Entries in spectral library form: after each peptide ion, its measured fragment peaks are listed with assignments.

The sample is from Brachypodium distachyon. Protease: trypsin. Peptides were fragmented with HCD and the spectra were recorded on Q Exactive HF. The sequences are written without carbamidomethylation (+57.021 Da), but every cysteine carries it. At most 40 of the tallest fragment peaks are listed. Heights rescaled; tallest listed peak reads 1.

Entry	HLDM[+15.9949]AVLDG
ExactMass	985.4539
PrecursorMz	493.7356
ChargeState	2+
110.024 0.111
110.072 0.320 <immonium H>
120.081 0.565
129.102 0.936
136.076 0.220
143.118 0.119
147.113 0.191
156.030 0.158
157.134 0.257
173.056 0.237 <y2-H2O>
173.128 0.129
175.119 0.396
185.129 0.145
187.144 1.000
191.066 0.542 <y2>
201.124 0.218
213.087 0.149
214.752 0.310
215.140 0.170
229.118 0.344
251.150 0.194 <b2>
257.111 0.128 <b4++>
272.173 0.119
327.196 0.610
387.704 0.393
449.237 0.129
513.213 0.254 <b4>
554.304 0.155
556.255 0.141 <a5>
562.319 0.186
584.250 0.803 <b5>
588.848 0.116
600.798 0.109
619.321 0.124 <b6-CH4SO>
646.368 0.133
646.859 0.123
655.322 0.135 <a6>
677.347 0.196
683.317 0.581 <b6>
774.400 0.423
//
Assignment confidence: near certain, 99%